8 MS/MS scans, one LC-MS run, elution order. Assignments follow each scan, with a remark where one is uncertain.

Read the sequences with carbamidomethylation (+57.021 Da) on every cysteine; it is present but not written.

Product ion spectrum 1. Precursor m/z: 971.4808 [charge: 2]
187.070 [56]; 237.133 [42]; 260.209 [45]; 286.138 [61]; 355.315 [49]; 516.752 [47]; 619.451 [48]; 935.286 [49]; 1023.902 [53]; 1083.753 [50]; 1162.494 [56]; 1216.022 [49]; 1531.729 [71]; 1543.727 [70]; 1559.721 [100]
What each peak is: y13 1543.727, b2 +GE 187.070, b3 +V 286.138, b14 1559.721, a14 1531.729
Candidates:
1. GEVIASTFDREPQEHVK | 0.90
Monoisotopic mass: 1940.9592 Da
Precursor error: -6.3 ppm
Explained intensity: 42%
Protein: Transcription termination factor Rho (rho, A5FAW0)
Species: Flavobacterium johnsoniae

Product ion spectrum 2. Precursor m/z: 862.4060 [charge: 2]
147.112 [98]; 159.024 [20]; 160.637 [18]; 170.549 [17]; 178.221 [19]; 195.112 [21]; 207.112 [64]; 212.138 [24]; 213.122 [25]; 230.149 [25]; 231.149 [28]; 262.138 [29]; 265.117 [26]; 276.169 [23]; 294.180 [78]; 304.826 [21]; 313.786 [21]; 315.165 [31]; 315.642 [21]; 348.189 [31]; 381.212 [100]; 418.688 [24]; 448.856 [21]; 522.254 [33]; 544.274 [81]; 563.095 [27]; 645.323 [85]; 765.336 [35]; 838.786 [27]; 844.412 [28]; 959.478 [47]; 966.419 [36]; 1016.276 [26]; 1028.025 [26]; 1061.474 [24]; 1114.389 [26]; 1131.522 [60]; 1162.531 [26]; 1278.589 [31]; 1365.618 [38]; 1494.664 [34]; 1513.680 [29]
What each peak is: y1 +K 147.112, y2 +F 294.180, y3 +S 381.212, y4 +Y 544.274, y5 +T 645.323, y8 +NSL 959.478, y10 +GD 1131.522, y11 +F 1278.589, y12 +S 1365.618, y13 +E 1494.664, b2 +KT 230.149, b7 765.336, b9 +NS 966.419, y2-18 276.169, b2-18 212.138, b2-17 213.122, b10-18 1061.474, b11-18 1162.531, TY internal 265.117, NSL internal 315.165
Candidates:
1. KTESFGDNSLTYSFK | 0.99
Monoisotopic mass: 1722.8101 Da
Precursor error: -7.3 ppm
Explained intensity: 62%
Protein: Chromosome partitioning protein ParA (Fjoh_4571, A5FB50)
Species: Flavobacterium johnsoniae

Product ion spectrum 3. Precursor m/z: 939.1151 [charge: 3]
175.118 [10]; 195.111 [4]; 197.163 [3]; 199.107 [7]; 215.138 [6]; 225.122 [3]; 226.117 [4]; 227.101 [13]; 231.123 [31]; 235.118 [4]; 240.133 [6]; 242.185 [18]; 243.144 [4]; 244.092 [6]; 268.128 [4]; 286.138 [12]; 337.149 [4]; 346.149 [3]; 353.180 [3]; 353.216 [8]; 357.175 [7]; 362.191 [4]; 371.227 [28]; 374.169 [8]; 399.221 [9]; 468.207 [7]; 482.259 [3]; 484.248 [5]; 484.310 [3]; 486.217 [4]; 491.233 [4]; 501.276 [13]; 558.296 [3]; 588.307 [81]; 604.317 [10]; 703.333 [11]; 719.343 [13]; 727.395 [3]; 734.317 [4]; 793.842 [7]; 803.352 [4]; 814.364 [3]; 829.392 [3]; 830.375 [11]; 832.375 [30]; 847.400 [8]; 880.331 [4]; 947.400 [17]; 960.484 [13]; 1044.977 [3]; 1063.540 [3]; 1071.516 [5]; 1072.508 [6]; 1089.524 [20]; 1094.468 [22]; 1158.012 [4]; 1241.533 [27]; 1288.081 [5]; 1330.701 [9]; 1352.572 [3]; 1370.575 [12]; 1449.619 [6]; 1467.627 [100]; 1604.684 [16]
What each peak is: y1 +R 175.118, y4 +PTQ 501.276, y5 +S 588.307, y6 +D 703.333, y7 +E 832.375, y8 +D 947.400, y9 +F 1094.468, y10 +F 1241.533, y11 +E 1370.575, y12 +P 1467.627, y12^2+ 734.317, y13 +H 1604.684, y17^2+ 1044.977, b2 +LK 242.185, b3 +E 371.227, b4 +L 484.310, b6 +QD 727.395, y4-17 484.248, y7-18 814.364, y11-18 1352.572, y12-18 1449.619, y13-18^2+ 793.842, y19-17^2+ 1158.012, b3-18 353.216, b11-18 1330.701, PT internal 199.107, PE internal 227.101, HP internal 235.118, NK internal 243.144, QD internal 244.092, SPT-18 internal 268.128, SPT internal 286.138, LQD internal 357.175, PEF internal 374.169, ELQD internal 486.217
Candidates:
1. LKELQDLENKHPEFFDEDSPTQR | 0.99
Monoisotopic mass: 2814.3461 Da
Precursor error: -8.0 ppm
Explained intensity: 72%
Protein: DNA ligase (ligA, A5FE87)
Species: Flavobacterium johnsoniae

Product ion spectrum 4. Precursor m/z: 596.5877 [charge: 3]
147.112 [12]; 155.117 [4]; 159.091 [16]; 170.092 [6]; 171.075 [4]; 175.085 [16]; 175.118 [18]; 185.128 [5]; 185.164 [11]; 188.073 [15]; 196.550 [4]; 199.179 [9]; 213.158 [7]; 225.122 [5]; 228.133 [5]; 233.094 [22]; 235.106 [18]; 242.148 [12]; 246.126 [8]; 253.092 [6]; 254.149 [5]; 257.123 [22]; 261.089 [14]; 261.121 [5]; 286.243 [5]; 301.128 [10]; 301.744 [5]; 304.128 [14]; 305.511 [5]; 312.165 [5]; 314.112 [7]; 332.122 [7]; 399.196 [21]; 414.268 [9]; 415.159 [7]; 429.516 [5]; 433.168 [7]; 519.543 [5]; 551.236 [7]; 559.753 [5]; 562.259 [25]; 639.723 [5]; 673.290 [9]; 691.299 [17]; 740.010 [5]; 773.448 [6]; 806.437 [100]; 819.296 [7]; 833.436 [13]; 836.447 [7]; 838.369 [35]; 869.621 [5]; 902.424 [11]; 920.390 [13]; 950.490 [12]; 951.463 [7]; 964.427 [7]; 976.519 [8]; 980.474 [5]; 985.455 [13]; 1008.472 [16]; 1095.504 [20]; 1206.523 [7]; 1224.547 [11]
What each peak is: y1 +K 147.112, y3 +HD 399.196, y4 +Y 562.259, y5 +E 691.299, y6 +F 838.369, y8 +GI 1008.472, y9 +S 1095.504, y10 +E 1224.547, y5-18 673.290, b7-18 819.296, immonium W 159.091
Candidates:
1. M[+15.9949]ETWESGIFEYHDK | 0.98
Monoisotopic mass: 1786.7509 Da
Precursor error: -5.4 ppm
Explained intensity: 26%
Protein: 2,3,4,5-tetrahydropyridine-2,6-dicarboxylate N-succinyltransferase (Fjoh_2524, A5FGW7)
Species: Flavobacterium johnsoniae

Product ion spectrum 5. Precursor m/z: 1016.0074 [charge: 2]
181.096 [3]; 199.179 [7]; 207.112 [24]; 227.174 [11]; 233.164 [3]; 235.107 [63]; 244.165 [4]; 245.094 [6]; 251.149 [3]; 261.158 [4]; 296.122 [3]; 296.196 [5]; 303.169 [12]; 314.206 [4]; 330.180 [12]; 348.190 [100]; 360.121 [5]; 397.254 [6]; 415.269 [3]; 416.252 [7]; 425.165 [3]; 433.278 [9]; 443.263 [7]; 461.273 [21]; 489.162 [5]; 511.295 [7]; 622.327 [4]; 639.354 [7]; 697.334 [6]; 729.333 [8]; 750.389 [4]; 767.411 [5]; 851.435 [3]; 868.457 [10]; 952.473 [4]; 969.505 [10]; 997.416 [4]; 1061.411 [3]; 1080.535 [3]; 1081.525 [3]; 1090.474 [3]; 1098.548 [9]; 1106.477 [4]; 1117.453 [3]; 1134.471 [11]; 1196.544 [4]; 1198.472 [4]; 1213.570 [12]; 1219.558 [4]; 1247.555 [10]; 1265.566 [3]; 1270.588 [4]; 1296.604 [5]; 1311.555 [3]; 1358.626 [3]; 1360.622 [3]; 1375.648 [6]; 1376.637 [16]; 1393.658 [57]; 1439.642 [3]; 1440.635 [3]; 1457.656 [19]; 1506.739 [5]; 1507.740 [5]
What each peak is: y3 +NSK 348.190, y4 +L 461.273, b13 1457.656, b13^2+ 729.333, y3-18 330.180, y4-18 443.263, b13-18 1439.642, b13-18 isotope 1440.635
Candidates:
1. WYTASVPGEIHTDLLNSK | 0.60

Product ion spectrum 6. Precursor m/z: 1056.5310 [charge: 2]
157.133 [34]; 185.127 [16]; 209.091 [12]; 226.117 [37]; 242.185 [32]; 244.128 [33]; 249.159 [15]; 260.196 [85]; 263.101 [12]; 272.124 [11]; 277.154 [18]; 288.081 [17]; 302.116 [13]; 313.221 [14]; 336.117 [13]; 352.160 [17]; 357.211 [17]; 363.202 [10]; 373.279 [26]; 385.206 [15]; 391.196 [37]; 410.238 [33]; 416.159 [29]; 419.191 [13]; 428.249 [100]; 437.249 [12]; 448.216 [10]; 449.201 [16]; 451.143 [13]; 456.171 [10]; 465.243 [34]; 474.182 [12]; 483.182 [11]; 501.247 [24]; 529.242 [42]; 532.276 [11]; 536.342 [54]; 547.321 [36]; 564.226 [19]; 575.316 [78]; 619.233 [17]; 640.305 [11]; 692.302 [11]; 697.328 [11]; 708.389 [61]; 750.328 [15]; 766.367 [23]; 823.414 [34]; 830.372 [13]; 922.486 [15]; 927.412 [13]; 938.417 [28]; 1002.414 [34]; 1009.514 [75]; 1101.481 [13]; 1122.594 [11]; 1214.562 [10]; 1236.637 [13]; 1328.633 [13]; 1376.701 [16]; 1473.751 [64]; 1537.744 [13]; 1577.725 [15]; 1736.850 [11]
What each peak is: y2 +IK 260.196, y3 +I 373.279, y4 +Y 536.342, y6 +GD 708.389, y7 +D 823.414, y8 +V 922.486, y9 +S 1009.514, y10 +I 1122.594, y11 +N 1236.637, y14 +PGM[+15.9949] 1537.744, b2 +AL 185.127, b3 +K 313.221, b4 +D 428.249, b5 +F 575.316, y2-18 242.185, y13-64 1376.701, y14-64 1473.751, b4-18 410.238, a2 157.133, a5 547.321, KD internal 244.128, YI-28 internal 249.159, DF internal 263.101, VDG internal 272.124, YI internal 277.154, DGD internal 288.081, PGM[+15.9949] internal 302.116, GDY internal 336.117, LKD internal 357.211, KDF internal 391.196, PGM[+15.9949]N internal 416.159, GDYI internal 449.201, DGDY internal 451.143, PGM[+15.9949]NI internal 529.242
Candidates:
1. ALKDFPGM[+15.9949]NISVDGDYIIK | 0.99
Monoisotopic mass: 2111.0609 Da
Precursor error: -6.4 ppm
Explained intensity: 69%
Protein: Dihydrolipoamide acetyltransferase component of pyruvate dehydrogenase complex (Fjoh_4988, A5F9X8)
Species: Flavobacterium johnsoniae

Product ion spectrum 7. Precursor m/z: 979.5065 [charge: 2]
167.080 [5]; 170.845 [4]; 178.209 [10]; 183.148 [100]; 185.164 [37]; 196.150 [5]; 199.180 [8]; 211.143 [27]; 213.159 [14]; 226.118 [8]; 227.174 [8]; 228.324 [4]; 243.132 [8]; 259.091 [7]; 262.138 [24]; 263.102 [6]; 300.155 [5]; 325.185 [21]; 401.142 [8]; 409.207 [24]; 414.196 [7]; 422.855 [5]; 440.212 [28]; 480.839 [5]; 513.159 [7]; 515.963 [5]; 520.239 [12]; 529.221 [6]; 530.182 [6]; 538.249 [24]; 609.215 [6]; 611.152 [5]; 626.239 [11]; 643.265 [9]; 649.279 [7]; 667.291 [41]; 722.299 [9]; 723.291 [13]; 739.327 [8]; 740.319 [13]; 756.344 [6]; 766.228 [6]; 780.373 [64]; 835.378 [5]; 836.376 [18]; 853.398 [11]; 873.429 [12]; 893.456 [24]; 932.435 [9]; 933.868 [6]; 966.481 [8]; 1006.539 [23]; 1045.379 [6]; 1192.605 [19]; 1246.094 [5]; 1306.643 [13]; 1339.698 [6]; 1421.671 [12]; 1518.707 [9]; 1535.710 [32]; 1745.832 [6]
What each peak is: y2 +DK 262.138, y3 +F 409.207, y4 +E 538.249, y5 +E 667.291, y6 +I 780.373, y7 +I 893.456, y8 +L 1006.539, y10 +GE 1192.605, y11 +N 1306.643, y12 +D 1421.671, y13 +N 1535.710, y15^2+ +PI 873.429, b2 +VI 213.159, y4-18 520.239, y5-18 649.279, a2 185.164, IP-28 internal 183.148, LI-28 internal 199.180, IP internal 211.143, LI internal 227.174, EL internal 243.132, EE internal 259.091, FD internal 263.102, GEL internal 300.155, PIN internal 325.185, NDNG internal 401.142, NGEL internal 414.196, PIND internal 440.212
Candidates:
1. VIPINDNGELIIEEFDK | 0.99
Monoisotopic mass: 1957.0044 Da
Precursor error: -3.1 ppm
Explained intensity: 72%
Protein: Cysteine desulfurase (Fjoh_1178, A5FKQ2)
Species: Flavobacterium johnsoniae

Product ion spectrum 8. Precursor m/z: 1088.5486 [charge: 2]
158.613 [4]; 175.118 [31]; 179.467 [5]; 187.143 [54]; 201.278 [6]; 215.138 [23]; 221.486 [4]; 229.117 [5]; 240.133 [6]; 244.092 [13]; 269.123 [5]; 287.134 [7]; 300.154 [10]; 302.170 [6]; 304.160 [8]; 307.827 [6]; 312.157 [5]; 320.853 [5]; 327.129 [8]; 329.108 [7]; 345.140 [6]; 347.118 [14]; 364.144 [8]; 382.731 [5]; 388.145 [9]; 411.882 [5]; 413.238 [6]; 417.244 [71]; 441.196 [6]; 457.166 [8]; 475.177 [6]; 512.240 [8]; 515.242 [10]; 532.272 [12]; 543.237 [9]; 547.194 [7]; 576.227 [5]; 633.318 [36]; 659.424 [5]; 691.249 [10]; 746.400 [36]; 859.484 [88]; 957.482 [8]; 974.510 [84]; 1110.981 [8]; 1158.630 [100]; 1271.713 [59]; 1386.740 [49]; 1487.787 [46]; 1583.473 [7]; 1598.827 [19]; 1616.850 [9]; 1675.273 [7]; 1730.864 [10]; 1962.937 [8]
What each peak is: y1 +R 175.118, y2 +E 304.160, y3 +I 417.244, y4 +D 532.272, y5 +T 633.318, y6 +I 746.400, y7 +I 859.484, y8 +D 974.510, y10 +AI 1158.630, y11 +L 1271.713, y12 +D 1386.740, y13 +T 1487.787, y15 +DQ 1730.864, b2 +TL 215.138, b3 +S 302.170, y2-17 287.134, y4-17 515.242, y8-17 957.482, y14-17 1598.827, b6-18 543.237, a2 187.143, DL internal 229.117, DQ internal 244.092, DLA internal 300.154, DQT-18 internal 327.129, DQT internal 345.140, SGSD internal 347.118, GSDQ internal 388.145, DLAI internal 413.238
Candidates:
1. TLSGSDQTDLAIDIITDIER | 0.99
Monoisotopic mass: 2175.0907 Da
Precursor error: -3.7 ppm
Explained intensity: 83%
Protein: DUF2723 domain-containing protein (Fjoh_1626, A5FJG8)
Species: Flavobacterium johnsoniae

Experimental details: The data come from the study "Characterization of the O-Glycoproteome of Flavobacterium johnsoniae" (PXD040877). The sample is from Flavobacterium johnsoniae UW101. Sample details: strain: UW101; material: soluble fraction; extract: SDS-PAGE gel bands, trypsin digest. For digestion, trypsin was used. Measurements were performed with Orbitrap Fusion Lumos as the instrument.